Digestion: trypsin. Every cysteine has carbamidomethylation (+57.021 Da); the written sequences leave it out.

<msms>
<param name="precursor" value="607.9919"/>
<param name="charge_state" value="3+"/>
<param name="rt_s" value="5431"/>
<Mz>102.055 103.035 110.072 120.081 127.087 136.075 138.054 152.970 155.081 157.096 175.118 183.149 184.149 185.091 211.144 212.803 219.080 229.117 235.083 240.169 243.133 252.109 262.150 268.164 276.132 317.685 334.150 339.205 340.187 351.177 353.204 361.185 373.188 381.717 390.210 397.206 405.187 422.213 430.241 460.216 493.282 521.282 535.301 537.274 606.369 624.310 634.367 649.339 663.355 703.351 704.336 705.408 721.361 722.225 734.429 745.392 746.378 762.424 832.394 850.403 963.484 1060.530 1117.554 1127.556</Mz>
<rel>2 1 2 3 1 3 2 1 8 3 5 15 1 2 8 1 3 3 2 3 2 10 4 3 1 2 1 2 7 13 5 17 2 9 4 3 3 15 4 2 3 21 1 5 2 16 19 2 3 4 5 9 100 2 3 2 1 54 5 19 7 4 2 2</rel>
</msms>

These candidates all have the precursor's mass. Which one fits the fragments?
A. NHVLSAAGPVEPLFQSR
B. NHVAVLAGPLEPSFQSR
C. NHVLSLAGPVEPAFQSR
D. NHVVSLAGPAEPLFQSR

Candidate B. b and y ions with a match: 6 for A, 22 for B, 6 for C and 6 for D.

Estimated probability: 0.99
Ions assigned: {"102.055": "Imm-E", "110.072": "Imm-H", "120.081": "Imm-F", "127.087": "int(GP-CO)", "155.081": "int(GP)", "157.096": "int(PS-CO)", "175.118": "y1+", "183.149": "int(PL-CO)", "185.091": "int(PS)", "211.144": "int(PL)", "235.083": "b2-NH3+", "243.133": "int(LE)", "252.109": "b2+", "262.150": "y2+", "268.164": "int(GPL)", "276.132": "int(FQ)", "317.685": "b6++", "334.150": "b3-NH3+", "339.205": "int(LAGP)", "340.187": "int(PLE)", "351.177": "b3+", "353.204": "b7++", "361.185": "y6++", "373.188": "y3-NH3+", "381.717": "b8++", "390.210": "y3+", "397.206": "int(GPLE)", "405.187": "b4-NH3+", "422.213": "b4+", "430.241": "b9++", "460.216": "int(PSFQ)", "521.282": "b5+", "537.274": "y4+", "606.369": "a6+", "624.310": "y5+", "634.367": "b6+", "703.351": "y6-H2O+", "704.336": "y6-NH3+", "705.408": "b7+", "721.361": "y6+", "734.429": "a8+", "745.392": "b8-NH3+", "762.424": "b8+", "832.394": "y7-H2O+", "850.403": "y7+", "963.484": "y8+", "1060.530": "y9+", "1117.554": "y10+"}